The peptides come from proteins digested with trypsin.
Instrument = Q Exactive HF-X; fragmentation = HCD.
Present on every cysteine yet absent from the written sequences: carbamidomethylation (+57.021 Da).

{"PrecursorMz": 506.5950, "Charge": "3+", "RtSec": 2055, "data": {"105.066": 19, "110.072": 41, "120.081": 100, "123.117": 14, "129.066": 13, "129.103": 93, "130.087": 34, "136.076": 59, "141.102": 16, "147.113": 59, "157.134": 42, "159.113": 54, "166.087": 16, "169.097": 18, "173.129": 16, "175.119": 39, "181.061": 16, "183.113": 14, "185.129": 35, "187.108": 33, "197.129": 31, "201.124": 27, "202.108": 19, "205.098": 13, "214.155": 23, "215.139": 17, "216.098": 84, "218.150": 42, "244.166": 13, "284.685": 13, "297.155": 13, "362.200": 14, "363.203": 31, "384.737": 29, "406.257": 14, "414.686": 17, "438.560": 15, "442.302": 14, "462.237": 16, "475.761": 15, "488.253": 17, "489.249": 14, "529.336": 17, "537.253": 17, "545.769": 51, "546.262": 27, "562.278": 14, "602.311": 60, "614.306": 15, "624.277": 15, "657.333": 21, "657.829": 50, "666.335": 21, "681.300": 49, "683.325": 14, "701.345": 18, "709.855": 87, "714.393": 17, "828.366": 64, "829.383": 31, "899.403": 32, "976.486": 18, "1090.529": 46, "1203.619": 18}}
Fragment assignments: 147.113 -> y1 +K | 218.150 -> y2 +A | 714.393 -> y6 | 976.486 -> y8 +FD | 1090.529 -> y9 +N | 545.769 -> y9^2 | 1203.619 -> y10 +I | 602.311 -> y10^2 | 666.335 -> y11^2 +Q | 709.855 -> y12^2 +S | 187.108 -> b2 +VS | 129.103 -> y1-H2O | 130.087 -> y1-NH3 | 201.124 -> y2-NH3 | 537.253 -> y9-NH3^2 | 657.333 -> y11-H2O^2 | 657.829 -> y11-NH3^2 | 701.345 -> y12-NH3^2 | 169.097 -> b2-H2O | 297.155 -> b3-H2O | 159.113 -> a2 | 216.098 -> int. SQ | 120.081 -> Imm-F
Proposed peptide: VSQINFDRPENAK
Chance of being right: 0.99
Also possible: n/a
Modified residues: none
Calculated mass: 1516.7634 Da
Intensity explained: 51%
Cleavages seen: 8 of 12
Order not shown by the fragments: F6-D7, R8-N11